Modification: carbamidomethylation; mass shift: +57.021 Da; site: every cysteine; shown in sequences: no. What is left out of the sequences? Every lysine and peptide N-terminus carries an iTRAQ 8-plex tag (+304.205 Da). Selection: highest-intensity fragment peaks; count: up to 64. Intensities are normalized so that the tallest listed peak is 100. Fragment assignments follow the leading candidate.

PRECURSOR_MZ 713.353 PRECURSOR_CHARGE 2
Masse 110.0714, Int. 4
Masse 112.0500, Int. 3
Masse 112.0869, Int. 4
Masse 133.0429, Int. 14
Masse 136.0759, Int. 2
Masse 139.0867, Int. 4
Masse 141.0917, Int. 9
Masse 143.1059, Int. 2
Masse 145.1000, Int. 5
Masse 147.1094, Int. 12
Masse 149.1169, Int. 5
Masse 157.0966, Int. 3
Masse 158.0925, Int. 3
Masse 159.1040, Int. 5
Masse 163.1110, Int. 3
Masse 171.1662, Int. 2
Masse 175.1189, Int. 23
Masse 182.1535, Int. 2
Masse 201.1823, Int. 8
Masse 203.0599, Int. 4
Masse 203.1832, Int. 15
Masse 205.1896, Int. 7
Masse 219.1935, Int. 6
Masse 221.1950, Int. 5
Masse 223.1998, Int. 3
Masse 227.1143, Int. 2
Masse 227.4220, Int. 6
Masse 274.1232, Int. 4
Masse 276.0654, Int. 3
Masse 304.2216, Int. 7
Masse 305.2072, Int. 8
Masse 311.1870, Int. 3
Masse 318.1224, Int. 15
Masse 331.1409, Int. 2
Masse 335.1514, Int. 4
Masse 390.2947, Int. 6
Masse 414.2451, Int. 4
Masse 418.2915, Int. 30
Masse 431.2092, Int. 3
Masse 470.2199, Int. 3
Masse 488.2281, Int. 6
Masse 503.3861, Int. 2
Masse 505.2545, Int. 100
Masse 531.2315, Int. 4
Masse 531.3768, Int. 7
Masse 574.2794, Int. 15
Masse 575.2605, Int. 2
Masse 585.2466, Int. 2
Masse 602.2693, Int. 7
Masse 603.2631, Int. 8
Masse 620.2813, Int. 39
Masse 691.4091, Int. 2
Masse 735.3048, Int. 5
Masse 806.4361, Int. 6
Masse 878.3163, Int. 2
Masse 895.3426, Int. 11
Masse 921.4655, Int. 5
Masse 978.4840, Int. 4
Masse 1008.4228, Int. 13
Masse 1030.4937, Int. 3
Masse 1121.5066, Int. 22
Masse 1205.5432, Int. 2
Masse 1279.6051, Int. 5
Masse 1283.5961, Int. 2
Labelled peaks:
y1 +R 175.1189
y2 +C 335.1514
y4 +GL 505.2545
y5 +N[Deamidated] 620.2813
y6 +D 735.3048
y7 +C 895.3426
y8 +L 1008.4228
b1 +L 418.2915
b2 +L 531.3768
b3 +C 691.4091
b4 +D 806.4361
b5 +N[Deamidated] 921.4655
b6 +G 978.4840
y1-NH3 158.0925
y2-NH3 318.1224
y3-NH3 431.2092
y4-NH3 488.2281
y7-NH3 878.3163
a2 503.3861
int LC 274.1232
int CD 276.0654
int GLC 331.1409
immonium R-NH3 112.0869
immonium C(cam) 133.0429
Best hit: LLCDN[Deamidated]GLCR [0.99]
Mods: deamidation on N5; Elemental formula: C51[13C]7H100N17[15N]O19S2; Explained intensity: 58%; Backbone bonds with an ion: 8 of 8

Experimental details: Sample origin: Capra hircus. The sample: strain: Anhui white goat; material: ovary; itraq mix: prepubertal and pubertal ovaries. The peptides come from proteins digested with trypsin. The spectra were recorded on Q Exactive HF.